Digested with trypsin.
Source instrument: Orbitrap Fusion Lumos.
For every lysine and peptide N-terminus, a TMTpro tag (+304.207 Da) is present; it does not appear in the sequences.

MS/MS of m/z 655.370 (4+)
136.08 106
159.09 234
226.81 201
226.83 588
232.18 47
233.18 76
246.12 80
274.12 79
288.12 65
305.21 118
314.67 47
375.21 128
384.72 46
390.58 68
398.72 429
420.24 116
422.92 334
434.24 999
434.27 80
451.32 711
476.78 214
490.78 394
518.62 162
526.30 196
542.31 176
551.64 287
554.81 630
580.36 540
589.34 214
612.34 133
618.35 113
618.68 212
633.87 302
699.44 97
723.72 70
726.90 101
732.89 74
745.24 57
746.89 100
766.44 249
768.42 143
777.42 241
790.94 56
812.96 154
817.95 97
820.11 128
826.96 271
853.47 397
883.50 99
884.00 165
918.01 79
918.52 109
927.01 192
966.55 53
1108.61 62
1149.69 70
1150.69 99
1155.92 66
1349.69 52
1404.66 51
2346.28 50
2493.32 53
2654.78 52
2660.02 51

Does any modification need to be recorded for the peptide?
Modifications to report: none.

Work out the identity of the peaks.
451.32: y1, 580.36: y2, 853.47: y4, 422.92: b5+++, 633.87: b5++, 551.64: b9+++, 826.96: b9++, 766.44: y3, 777.42: b8++, 159.09: Imm-W, 589.34: b10+++, 618.68: b11+++ 13C, 927.01: b11++, 884.00: b10++ 13C, 518.62: b8+++, 768.42: b8-H2O++, 375.21: y3-NH3++, 305.21: intact tag, 618.35: b11+++, 918.52: b11-H2O++ 13C, 726.90: b7++, 883.50: b10++, 817.95: b9-H2O++, 246.12: int(SW-CO), 274.12: int(SW), 918.01: b11-H2O++, 288.12: int(GET), 966.55: y5

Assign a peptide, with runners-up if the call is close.
REEKDGETVISWEK
Estimated confidence: 0.99

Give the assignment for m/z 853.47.
The ion at m/z 853.47 is y4, corresponding to the last 4 residues (SWEK), charge 1+.

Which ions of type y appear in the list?
y1, y2, y3, y4 and y5.